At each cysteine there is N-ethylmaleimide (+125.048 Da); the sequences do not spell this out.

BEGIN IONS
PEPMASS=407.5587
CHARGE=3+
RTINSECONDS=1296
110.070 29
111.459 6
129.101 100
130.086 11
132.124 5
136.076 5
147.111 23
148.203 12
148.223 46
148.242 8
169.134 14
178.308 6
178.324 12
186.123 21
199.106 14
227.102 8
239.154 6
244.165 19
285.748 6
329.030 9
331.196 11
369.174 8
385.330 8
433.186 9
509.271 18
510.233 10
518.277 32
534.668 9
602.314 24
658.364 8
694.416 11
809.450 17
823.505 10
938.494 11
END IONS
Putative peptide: GKPEDHLLSPK
Reliability: toss-up, 50%
Alternative assignments: GKPEDHILSPK (toss-up, 50%)
I/L variants: identical fragment masses.
Measured neutral mass: 1219.654 Da
Ions assigned, taking the likeliest candidate: 110.070 -> immonium H; 129.101 -> y1-H2O; 130.086 -> y1-NH3; 147.111 -> y1; 186.123 -> b2; 244.165 -> y2; 331.196 -> y3; 509.271 -> y9-H2O++; 518.277 -> y9++; 694.416 -> y6; 809.450 -> y7; 938.494 -> y8

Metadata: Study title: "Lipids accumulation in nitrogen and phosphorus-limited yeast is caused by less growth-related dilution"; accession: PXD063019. Organisms in this study: Yarrowia lipolytica and Rhodotorula toruloides. Sample conditions: strain: IFO0880; material: cells; method: label-free data-dependent acquisition, Orbitrap Fusion Lumos. The digesting enzyme was trypsin. Note that fragmentation was by HCD.